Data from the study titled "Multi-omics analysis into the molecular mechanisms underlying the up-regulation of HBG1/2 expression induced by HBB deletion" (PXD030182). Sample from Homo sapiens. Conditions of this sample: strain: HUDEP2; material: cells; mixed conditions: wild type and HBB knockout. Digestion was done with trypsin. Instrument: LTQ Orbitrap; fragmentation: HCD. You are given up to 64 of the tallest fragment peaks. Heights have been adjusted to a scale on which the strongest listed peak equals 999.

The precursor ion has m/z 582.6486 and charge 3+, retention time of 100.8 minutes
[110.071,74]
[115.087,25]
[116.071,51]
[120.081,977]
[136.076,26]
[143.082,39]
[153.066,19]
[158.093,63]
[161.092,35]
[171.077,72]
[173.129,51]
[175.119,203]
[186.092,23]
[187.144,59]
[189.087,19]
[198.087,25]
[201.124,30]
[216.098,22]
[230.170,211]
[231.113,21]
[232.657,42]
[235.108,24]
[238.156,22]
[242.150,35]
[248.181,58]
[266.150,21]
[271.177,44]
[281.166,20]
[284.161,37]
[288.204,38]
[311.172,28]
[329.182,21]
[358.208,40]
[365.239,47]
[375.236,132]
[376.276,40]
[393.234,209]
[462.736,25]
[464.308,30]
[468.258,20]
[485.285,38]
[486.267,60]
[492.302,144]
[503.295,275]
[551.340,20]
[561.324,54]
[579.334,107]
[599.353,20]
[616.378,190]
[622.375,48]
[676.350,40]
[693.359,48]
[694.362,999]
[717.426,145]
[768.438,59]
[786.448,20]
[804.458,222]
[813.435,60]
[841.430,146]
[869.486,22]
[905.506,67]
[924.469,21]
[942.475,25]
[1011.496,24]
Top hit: (tmt)-YVSDFTSTLQSIR (99%)
Modifications: a TMT 6/10/11-plex tag on the N-terminus | Chemical formula: C75[13C]4H125N18[15N]O25 | From protein: Conserved oligomeric Golgi complex subunit 7 (COG7, P83436) | Position in protein: 432-444 | Protein's organism: Homo sapiens | Observed mass: 1744.924 Da
Annotation: 120.08 imm(F), 136.08 imm(Y), 158.09 y1-NH3, 161.09 internal-TS-CO, 171.08 internal-TS-H2O, 173.13 internal-SI-CO, 175.12 y1, 189.09 internal-TS, 198.09 internal-QS-H2O, 201.12 internal-SI, 216.10 internal-QS, 230.17 tag ion, 242.15 internal-LQ, 271.18 y2-NH3, 288.20 y2, 311.17 internal-LQS-H2O, 329.18 internal-LQS, 358.21 y3-NH3, 365.24 a1, 375.24 y3, 393.23 b1, 464.31 a2, 485.29 y4-H2O, 486.27 y4-NH3, 492.30 b2, 503.30 y4, 551.34 a3, 561.32 b3-H2O, 579.33 b3, 599.35 y5-NH3, 616.38 y5, 676.35 b4-H2O, 694.36 b4, 717.43 y6, 786.45 y7-H2O, 804.46 y7, 813.44 a5, 841.43 b5, 905.51 y8, 924.47 b6-H2O, 942.48 b6, 1011.50 b7-H2O